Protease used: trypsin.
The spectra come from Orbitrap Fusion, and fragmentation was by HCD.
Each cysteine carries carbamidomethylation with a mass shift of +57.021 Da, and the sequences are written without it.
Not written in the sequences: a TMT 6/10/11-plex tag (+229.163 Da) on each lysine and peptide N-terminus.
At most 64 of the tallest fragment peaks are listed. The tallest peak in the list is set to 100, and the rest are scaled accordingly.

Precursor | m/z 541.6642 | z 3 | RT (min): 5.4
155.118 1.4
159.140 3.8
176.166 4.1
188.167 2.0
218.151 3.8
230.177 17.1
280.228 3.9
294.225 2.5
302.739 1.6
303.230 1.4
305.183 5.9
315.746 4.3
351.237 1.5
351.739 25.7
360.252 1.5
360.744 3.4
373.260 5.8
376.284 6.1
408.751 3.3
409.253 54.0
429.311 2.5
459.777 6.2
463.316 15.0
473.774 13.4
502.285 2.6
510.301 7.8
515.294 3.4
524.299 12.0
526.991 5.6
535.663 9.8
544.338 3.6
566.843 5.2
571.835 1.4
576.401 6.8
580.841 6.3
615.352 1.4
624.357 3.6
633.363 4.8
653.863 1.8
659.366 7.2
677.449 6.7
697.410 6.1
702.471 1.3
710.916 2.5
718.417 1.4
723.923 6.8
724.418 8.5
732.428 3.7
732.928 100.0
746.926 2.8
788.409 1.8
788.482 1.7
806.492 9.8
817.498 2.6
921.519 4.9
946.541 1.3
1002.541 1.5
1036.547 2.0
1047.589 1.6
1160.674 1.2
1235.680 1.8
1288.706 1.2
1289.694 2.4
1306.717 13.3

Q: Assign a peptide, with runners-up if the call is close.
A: KDDETLSK
Reliability: 99%

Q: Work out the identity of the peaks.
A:
b1++: 294.225
b2++: 351.739
y1+: 376.284
b3++: 409.253
y2+: 463.316
b4++: 473.774
b5-H2O++: 515.294
b5++: 524.299
precursor-H2O+++: 535.663
b6-H2O++: 571.835
y3+: 576.401
b6++: 580.841
b7-H2O++: 615.352
b7++: 624.357
y4+: 677.449
b2+: 702.471
y5-H2O+: 788.482
y5+: 806.492
b3+: 817.498
y6+: 921.519
b4+: 946.541
y7+: 1036.547
b5+: 1047.589
b6+: 1160.674

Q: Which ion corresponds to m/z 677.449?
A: Ion y4+ is the peak at m/z 677.449: the last 4 residues (TLSK), charge 1+.

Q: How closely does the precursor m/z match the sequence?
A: +13.1 ppm, based on a calculated m/z of 541.6571.

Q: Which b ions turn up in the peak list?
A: b1, b2, b3, b4, b5, b6 and b7.

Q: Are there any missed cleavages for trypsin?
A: 1, on the C-terminal side of K1.